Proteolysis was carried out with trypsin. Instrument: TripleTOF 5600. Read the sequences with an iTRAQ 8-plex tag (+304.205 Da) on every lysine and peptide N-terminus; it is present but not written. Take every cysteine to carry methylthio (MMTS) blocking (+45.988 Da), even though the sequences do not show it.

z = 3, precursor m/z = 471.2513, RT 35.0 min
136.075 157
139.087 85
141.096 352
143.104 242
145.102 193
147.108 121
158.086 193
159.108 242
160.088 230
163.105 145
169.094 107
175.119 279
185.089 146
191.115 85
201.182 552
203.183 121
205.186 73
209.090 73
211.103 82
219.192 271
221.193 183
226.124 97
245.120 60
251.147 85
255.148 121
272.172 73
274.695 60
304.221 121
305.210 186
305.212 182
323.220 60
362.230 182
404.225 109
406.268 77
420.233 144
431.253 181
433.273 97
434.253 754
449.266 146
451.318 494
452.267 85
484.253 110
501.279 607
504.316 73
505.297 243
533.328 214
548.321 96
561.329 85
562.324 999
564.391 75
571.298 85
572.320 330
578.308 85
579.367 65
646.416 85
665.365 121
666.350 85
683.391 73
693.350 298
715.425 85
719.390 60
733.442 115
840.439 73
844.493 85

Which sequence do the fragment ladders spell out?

With a charge of 3+, the precursor at m/z 471.2513 amounts to 1410.732 Da as a neutral molecule.

y ions in order from the C-terminus, measured from water plus a proton (19.018):
y1 175.119: +156.101 = R
y3 404.225: +229.106 = a gap (could be Q + T, in either order)
y4 501.279: +97.054 = P
y5 572.320: +71.041 = A
y6 719.390: +147.070 = F
Going from the last y ion to the whole peptide (MH+): 692.35 = an unread stretch

b fragments, read from the N-terminus, starting with one proton (1.007):
b1 434.253: +433.246 = E with the terminal +304.21
b2 505.297: +71.044 = A
b3 562.324: +57.027 = G
b4 693.350: +131.026 = M

These steps get as far as EAGMFAP<gap 229.106>R, leaving the gaps open.

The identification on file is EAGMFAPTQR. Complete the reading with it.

TQ weighs 229.106, for the gap of 229.106.
Its calculated mass is 1410.723 Da, and the precursor gives 1410.732.

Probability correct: 0.90
Ions assigned: 175.12 [y1]; 251.15 [y4 2+]; 404.23 [y3]; 406.27 [a1]; 434.25 [b1]; 484.25 [y4-NH3]; 501.28 [y4]; 505.30 [b2]; 562.32 [b3]; 572.32 [y5]; 665.37 [a4]; 693.35 [b4]; 719.39 [y6]; 840.44 [b5]